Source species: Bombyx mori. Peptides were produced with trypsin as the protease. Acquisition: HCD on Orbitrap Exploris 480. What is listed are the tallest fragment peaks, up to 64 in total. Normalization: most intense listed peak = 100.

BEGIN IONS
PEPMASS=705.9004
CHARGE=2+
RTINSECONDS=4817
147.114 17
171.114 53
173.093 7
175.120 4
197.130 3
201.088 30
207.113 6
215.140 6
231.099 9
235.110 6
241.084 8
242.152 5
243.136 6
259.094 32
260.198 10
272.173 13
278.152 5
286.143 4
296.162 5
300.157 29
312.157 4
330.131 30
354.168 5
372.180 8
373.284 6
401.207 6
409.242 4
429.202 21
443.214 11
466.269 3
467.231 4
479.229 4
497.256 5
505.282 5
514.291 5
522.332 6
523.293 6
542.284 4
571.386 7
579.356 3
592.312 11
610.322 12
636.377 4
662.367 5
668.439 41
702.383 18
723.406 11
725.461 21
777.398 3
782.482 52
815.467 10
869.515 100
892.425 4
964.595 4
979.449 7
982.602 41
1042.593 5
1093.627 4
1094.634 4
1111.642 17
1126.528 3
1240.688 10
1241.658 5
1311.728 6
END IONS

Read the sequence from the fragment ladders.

Precursor m/z = 705.9004, charge = 2+, neutral mass = 1409.786 Da.

The y ions, taken from the C-terminus, build up from water plus a proton (19.018):
y1 147.114: +128.096 = K
y2 260.198: +113.084 = L/I
y3 373.284: +113.086 = L/I
y5 571.386: +198.102 = possibly P + T
y6 668.439: +97.053 = P
y7 725.461: +57.022 = G
y8 782.482: +57.021 = G
y9 869.515: +87.033 = S
y10 982.602: +113.087 = L/I
y11 1111.642: +129.040 = E
y12 1240.688: +129.046 = E
y13 1311.728: +71.040 = A
Taking the last y ion from MH+ leaves 99.07 = V

b ladder as read from the N-terminus, with a proton (1.007) as the base:
b2 171.114: +170.107 = possibly A + V, or G + L/I
b3 300.157: +129.043 = E
b4 429.202: +129.045 = E
b5 542.284: +113.082 = L/I

From these steps alone: VAEELSGGP(198.102 Da)LLK. Any L could be I.

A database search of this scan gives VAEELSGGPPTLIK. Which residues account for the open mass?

PT weighs 198.100, for the gap of 198.102.
Whole peptide: calculated 1409.777 Da, measured 1409.786.

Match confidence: very high
Fragment ions: 147.114 is y_1, 260.198 is y_2, 373.284 is y_3, 571.386 is y_5, 668.439 is y_6, 725.461 is y_7, 782.482 is y_8, 869.515 is y_9, 982.602 is y_10, 1111.642 is y_11, 1240.688 is y_12, 1311.728 is y_13, 171.114 is b_2, 300.157 is b_3, 429.202 is b_4, 542.284 is b_5, 964.595 is y_10-H2O, 1093.627 is y_11-H2O, 401.207 is a_4, 514.291 is a_5, 173.093 is int AE-CO, 197.130 is int TL-H2O, 201.088 is int AE, 215.140 is int TL, 231.099 is int EE-CO, 241.084 is int EE-H2O, 243.136 is int EL, 259.094 is int EE, 278.152 is int PPT-H2O, 296.162 is int PPT, 330.131 is int AEE, 354.168 is int EEL-H2O, 372.180 is int EEL, 443.214 is int AEEL, 522.332 is int PPTLI, 1094.634 is y_11-H2O 13C